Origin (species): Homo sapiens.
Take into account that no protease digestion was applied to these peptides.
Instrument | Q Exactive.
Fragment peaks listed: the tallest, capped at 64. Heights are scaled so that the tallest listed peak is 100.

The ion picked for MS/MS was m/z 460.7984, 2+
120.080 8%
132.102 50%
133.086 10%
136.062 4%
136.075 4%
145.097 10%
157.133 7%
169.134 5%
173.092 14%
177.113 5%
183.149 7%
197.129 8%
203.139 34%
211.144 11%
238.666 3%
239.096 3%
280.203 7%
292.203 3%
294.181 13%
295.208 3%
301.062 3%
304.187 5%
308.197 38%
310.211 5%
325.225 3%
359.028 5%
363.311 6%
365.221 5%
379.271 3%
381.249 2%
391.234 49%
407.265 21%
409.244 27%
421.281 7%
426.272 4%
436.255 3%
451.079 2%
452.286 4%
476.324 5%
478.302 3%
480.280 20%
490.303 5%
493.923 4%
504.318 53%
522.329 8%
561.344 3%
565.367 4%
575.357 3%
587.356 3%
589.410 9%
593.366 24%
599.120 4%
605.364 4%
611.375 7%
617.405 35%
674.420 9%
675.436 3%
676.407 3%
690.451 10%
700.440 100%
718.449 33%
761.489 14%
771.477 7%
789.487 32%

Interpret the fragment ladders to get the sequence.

The 2+ precursor ion, m/z 460.7984, has neutral mass 919.582 Da.

Start at 19.018 (water plus a proton) and follow the y series from the C-terminus:
y1 132.102: +113.084 = L/I
y2 203.139: +71.037 = A
y3 304.187: +101.048 = T
y 611.375: +307.188 = a stretch that the mass alone does not identify
End of the y ladder to MH+: 309.21 = a stretch that the mass alone does not identify

b ions, from the N-terminus, starting at a proton (1.007):
b2 211.144: +210.137 = perhaps L/I + P (order unknown)
b3 310.211: +99.067 = V
b4 407.265: +97.054 = P
b5 504.318: +97.053 = P
b6 617.405: +113.087 = L/I
b7 718.449: +101.044 = T
b8 789.487: +71.038 = A
Remaining mass between the last b ion and MH+ - H2O: 113.09 = L/I

From these steps alone: [gap 210.137]VPPLTAL. I and L are not distinguished.

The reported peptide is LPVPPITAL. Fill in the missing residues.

- LP: calculated 210.137, observed 210.137
Calculated mass 919.574 Da; observed 919.582 Da.

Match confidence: almost certain
Ions assigned: 700.440 b7-H2O, 504.318 b5, 132.102 y1, 391.234 int PVPP, 308.197 int PPI, 617.405 b6, 203.139 y2, 718.449 b7, 789.487 b8, 409.244 int PPIT, 593.366 y6-H2O, 407.265 b4, 480.280 int PPITA, 173.092 int TA, 761.489 a8, 294.181 int PVP, 211.144 b2, 145.097 int TA-CO, 690.451 a7, 589.410 a6, 197.129 int PV, 183.149 a2, 611.375 y6, 771.477 b8-H2O, 476.324 a5, 310.211 b3, 304.187 y3, 169.134 int PV-CO, 452.286 p-NH3++, 605.364 int PVPPIT, 379.271 a4, 292.203 b3-H2O